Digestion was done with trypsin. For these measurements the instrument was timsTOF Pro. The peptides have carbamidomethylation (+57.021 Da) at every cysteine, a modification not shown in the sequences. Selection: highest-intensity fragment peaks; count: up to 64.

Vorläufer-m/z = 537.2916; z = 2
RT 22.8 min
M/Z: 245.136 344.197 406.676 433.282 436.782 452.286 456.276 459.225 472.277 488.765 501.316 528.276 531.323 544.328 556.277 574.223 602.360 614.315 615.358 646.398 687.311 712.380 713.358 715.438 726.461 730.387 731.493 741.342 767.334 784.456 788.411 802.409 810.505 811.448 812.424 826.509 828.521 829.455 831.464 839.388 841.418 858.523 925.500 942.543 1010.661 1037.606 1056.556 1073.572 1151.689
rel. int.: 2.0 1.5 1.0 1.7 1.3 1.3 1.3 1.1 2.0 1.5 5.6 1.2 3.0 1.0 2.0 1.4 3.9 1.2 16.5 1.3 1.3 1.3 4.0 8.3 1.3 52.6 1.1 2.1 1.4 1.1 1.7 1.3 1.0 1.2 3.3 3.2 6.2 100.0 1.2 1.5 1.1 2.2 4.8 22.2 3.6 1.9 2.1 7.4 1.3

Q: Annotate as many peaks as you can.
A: 245.136 = b2, 344.197 = b3, 459.225 = b4, 501.316 = y4, 615.358 = y5, 687.311 = b6, 712.380 = y6-H2O, 713.358 = y6-NH3, 730.387 = y6, 811.448 = y7-H2O, 812.424 = y7-NH3, 829.455 = y7, 925.500 = y8-NH3, 942.543 = y8

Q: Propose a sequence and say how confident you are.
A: MLVDNNLVR 99%

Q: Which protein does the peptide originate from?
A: Calcium-transporting ATPase (AM587_10009303, W2JB51), residues 392 to 400; number of other genes with the same peptide: 4.